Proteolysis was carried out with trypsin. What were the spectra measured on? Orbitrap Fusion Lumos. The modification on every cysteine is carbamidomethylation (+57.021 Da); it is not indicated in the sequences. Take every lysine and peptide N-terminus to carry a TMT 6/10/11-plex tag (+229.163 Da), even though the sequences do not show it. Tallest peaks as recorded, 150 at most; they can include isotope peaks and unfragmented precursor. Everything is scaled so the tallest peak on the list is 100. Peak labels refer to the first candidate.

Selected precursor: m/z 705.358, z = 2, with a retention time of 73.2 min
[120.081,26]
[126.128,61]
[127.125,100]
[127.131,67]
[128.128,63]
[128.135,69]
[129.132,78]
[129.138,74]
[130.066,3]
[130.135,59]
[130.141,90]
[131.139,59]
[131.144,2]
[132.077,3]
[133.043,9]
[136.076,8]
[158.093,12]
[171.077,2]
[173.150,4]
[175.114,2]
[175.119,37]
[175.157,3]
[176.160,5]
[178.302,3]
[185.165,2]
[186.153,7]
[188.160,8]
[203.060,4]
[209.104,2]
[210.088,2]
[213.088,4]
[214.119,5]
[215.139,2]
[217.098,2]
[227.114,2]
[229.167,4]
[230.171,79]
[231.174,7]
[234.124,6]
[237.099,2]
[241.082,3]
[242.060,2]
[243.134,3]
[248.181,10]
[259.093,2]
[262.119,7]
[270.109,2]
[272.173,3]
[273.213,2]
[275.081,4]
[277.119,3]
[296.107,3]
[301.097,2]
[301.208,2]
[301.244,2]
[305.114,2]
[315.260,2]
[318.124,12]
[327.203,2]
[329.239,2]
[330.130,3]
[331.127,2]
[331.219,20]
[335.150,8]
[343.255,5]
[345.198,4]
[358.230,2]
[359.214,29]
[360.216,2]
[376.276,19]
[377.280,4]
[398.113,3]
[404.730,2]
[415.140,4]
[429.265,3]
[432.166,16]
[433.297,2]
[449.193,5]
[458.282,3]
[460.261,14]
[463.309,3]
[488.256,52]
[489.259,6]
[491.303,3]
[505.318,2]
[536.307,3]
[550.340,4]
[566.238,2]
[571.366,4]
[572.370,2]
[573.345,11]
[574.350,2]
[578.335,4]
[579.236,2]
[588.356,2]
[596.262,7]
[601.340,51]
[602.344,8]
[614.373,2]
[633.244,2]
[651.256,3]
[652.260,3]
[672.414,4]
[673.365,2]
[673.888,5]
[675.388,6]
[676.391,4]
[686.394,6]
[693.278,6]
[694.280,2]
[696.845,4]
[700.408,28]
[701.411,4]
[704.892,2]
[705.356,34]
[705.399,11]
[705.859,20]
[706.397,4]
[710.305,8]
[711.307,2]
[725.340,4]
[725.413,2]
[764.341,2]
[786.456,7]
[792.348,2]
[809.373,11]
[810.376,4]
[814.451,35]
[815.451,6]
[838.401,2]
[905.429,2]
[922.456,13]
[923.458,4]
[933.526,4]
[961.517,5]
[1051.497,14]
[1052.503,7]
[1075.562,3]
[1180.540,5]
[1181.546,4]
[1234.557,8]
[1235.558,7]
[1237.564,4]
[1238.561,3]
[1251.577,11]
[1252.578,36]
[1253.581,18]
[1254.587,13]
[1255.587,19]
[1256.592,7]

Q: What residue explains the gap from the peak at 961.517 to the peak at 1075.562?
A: The interval measures 114.045 and matches asparagine (N), residue mass 114.043.

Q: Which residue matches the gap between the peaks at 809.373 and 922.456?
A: That is a gap of 113.083, so it matches leucine or isoleucine (L/I) (residue mass 113.084).

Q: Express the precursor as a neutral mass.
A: Applying (m/z − 1.00728) × 2 yields 1408.701 Da.

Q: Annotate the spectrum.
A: y1 +R (175.119) | y2 +C (335.150) | y3 +N (449.193) | y4 +F (596.262) | y5 +N (710.305) | y6 +V (809.373) | y7 +I (922.456) | y8 +E (1051.497) | b1 +E (359.214) | b2 +E (488.256) | b3 +I (601.340) | b4 +V (700.408) | b5 +N (814.451) | b6 +F (961.517) | b7 +N (1075.562) | y1-NH3 (158.093) | y2-NH3 (318.124) | y3-NH3 (432.166) | y4-NH3 (579.236) | y5-NH3 (693.278) | y6-NH3 (792.348) | y7-NH3 (905.429) | a1 (331.219) | a2 (460.261) | a3 (573.345) | a4 (672.414) | a5 (786.456) | a6 (933.526) | precursor-NH3^2 (696.845) | precursor^2 (705.356) | int VN (214.119) | int EI-CO (215.139) | int NF-CO (234.124) | int EI (243.134) | int NF (262.119) | int NC (275.081) | int IVN (327.203) | Imm-F (120.081) | Imm-C(cam) (133.043) | tag ion (230.171) | reporter (126.128) | reporter (127.125) | reporter (127.131) | reporter (128.128) | reporter (128.135) | reporter (129.132) | reporter (129.138) | reporter (130.135) | reporter (130.141) | reporter (131.139) | reporter (131.144) | tag ion M+1 (231.174) | b1 M+1 (360.216) | b2 M+1 (489.259) | a3 M+1 (574.350) | b3 M+1 (602.344) | y5-NH3 M+1 (694.280) | b4 M+1 (701.411) | precursor^2 M+1 (705.859) | y5 M+1 (711.307) | y6 M+1 (810.376) | b5 M+1 (815.451) | y7 M+1 (923.458) | y8 M+1 (1052.503)

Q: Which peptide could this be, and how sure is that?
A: EEIVNFNCR - 99%

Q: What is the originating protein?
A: Potassium/sodium hyperpolarization-activated cyclic nucleotide-gated channel 1 (Hcn1, O88704), residues 448 to 456 (not unique: other genes encoding it, 1).

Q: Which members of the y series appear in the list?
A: y1, y2, y3, y4, y5, y6, y7 and y8.